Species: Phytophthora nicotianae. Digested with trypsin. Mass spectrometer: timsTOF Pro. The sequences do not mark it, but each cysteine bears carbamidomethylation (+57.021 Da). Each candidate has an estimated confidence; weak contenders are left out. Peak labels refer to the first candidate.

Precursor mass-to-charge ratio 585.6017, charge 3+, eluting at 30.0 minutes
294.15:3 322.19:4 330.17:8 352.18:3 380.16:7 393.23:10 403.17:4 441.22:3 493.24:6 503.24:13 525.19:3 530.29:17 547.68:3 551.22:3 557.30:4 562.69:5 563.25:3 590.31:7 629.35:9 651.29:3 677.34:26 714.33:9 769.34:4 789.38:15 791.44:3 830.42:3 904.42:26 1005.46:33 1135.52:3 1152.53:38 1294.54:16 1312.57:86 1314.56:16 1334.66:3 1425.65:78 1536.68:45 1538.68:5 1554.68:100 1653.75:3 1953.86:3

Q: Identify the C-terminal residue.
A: That is arginine (R).

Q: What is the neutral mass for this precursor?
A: Multiplying (m/z − 1.00728) by 3 gives a neutral mass of 1753.783 Da.

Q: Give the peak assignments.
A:
- 322.19: y(2) +FR
- 393.23: y(3) +A
- 530.29: y(4) +H
- 629.35: y(5) +V
- 789.38: y(6) +C
- 904.42: y(7) +D
- 1005.46: y(8) +T
- 503.24: y(8)^2
- 1152.53: y(9) +F
- 1312.57: y(10) +C
- 1425.65: y(11) +L
- 1554.68: y(12) +E
- 1653.75: y(13) +V
- 1135.52: y(9)-NH3
- 1294.54: y(10)-H2O
- 1536.68: y(12)-H2O
- 769.34: y(12)-NH3^2
- 403.17: internal ELC

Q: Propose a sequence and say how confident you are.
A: {"TVELCFTDCVHAFR": 0.99}

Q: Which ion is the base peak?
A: For m/z 1554.68, the assignment is y(12): the last 12 residues (ELCFTDCVHAFR), charge 1+.

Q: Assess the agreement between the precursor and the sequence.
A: The computed m/z is 585.6045; the error is therefore -4.7 ppm.

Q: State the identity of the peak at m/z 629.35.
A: m/z 629.35 is identified as y(5), representing the last 5 residues (VHAFR), charge 1+.